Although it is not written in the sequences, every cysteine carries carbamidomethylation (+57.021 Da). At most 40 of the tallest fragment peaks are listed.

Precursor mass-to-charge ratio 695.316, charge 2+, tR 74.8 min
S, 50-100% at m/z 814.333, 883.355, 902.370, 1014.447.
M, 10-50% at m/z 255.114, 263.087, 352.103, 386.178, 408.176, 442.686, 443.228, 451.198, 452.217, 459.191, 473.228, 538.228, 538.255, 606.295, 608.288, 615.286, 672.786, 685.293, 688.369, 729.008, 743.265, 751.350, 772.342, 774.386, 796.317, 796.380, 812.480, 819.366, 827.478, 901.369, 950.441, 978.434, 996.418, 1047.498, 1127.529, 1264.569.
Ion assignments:
y2 +DE 263.087
b5 538.228
b6 +F 685.293
b7 +E 814.333
b8 +S 901.369
b9 +I 1014.447
b10 +I 1127.529
b7-18 796.317
b8-18 883.355
Top hit: M(ox)IYGGFESIIDE
Match confidence: confident, 99%
Other possibilities: none
Modifications: oxidation on M1; Formula: C62H92N12O22S; Calculated monoisotopic mass: 1388.6170 Da; Matched intensity: 34%; Bonds covered: 6 of 11; Protein match: Uncharacterized protein YbaA (ybaA, P0AAQ8); Protein's organism: Escherichia coli; Neutral mass: 1388.617 Da

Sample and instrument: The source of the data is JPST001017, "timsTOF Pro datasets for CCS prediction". Sample origin: Escherichia coli. Sample details: run type: fraction series; extract: tryptic digest, SCX StageTip fractionation; fraction: SCX fraction 1. The digest was prepared with trypsin. The instrument used was timsTOF Pro.